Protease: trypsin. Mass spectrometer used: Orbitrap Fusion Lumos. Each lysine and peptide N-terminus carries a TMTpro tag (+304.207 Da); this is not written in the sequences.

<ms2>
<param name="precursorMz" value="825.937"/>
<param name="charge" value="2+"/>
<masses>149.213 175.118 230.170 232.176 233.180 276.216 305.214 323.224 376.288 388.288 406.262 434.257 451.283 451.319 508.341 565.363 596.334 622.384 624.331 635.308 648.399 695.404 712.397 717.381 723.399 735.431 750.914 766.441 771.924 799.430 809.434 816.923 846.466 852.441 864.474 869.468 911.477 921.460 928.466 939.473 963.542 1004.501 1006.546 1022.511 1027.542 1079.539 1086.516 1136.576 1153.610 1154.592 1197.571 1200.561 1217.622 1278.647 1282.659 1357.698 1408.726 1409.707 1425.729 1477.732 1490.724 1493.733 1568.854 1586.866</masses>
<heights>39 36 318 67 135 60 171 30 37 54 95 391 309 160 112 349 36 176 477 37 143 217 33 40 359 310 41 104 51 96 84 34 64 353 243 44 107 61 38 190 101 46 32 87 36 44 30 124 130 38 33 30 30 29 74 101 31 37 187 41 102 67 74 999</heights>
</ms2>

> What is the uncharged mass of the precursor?
Take the m/z, subtract 1.00728, multiply what remains by 2, and you get 1649.859 Da.

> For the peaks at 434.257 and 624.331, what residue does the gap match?
They sit 190.074 apart, and that matches tryptophan (W) with oxidation to kynurenine (residue mass 190.074).

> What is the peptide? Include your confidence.
#1 EW(+3.99)VESM(+15.99)GGK | very likely, 90%

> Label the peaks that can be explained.
305.214,cleaved tag
406.262,a1
434.257,b1
451.319,y1
508.341,y2
565.363,y3
596.334,a2
624.331,b2
648.399,y4-CH4SO
695.404,a3
712.397,y4
723.399,b3
735.431,y5-CH4SO
799.430,y5
816.923,prec-H2O^2
852.441,b4
864.474,y6-CH4SO
911.477,a5
921.460,b5-H2O
928.466,y6
939.473,b5
963.542,y7-CH4SO
1022.511,b6-CH4SO
1027.542,y7
1079.539,b7-CH4SO
1086.516,b6
1153.610,y8-CH4SO
1200.561,b8
1217.622,y8

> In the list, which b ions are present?
b1, b2, b3, b4, b5, b6 and b8.

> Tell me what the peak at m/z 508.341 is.
The annotation at m/z 508.341 is y2, which stands for the last 2 residues (GK), charge 1+.